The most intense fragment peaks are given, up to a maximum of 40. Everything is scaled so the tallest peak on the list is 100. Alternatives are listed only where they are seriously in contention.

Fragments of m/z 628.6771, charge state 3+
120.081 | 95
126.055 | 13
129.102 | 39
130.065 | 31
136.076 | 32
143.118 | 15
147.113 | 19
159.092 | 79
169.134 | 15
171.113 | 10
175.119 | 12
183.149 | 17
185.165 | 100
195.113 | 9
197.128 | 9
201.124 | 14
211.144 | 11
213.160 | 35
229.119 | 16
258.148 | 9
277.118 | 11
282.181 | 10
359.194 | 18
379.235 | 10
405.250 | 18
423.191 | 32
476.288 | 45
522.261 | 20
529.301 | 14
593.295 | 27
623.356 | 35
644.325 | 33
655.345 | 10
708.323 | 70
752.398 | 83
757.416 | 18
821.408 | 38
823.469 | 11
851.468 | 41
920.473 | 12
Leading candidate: LVPPPLEFAVLDAVM(+15.99)EK (0.99)
Modifications: oxidation on M15
Elemental formula: C88H142N18O25S
Calculated mass: 1883.0114 Da
Precursor error: -1.0 ppm
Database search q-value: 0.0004
Measured neutral mass: 1883.009 Da
Residues the ladder does not order: L1-V2, P3-A9, M15-E16
Peak labels: 147.11: y1; 423.19: y3; 522.26: y4; 593.30: y5; 708.32: y6; 821.41: y7; 920.47: y8; 213.16: b2; 129.10: y1-H2O; 258.15: y2-H2O; 359.19: y3-CH4SO; 529.30: y5-CH4SO; 644.33: y6-CH4SO; 185.17: a2; 143.12: int AV-CO; 169.13: int VP-CO; 171.11: int AV; 183.15: int PL-CO; 195.11: int PP; 197.13: int VP; 201.12: int LD-CO; 211.14: int PL; 229.12: int LD; 277.12: int EF; 405.25: int PPPL; 655.35: int PPLEFA; 120.08: imm F

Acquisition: The proteins underwent trypsin digestion. The measurements used Q Exactive HF as the mass spectrometer and HCD for fragmentation.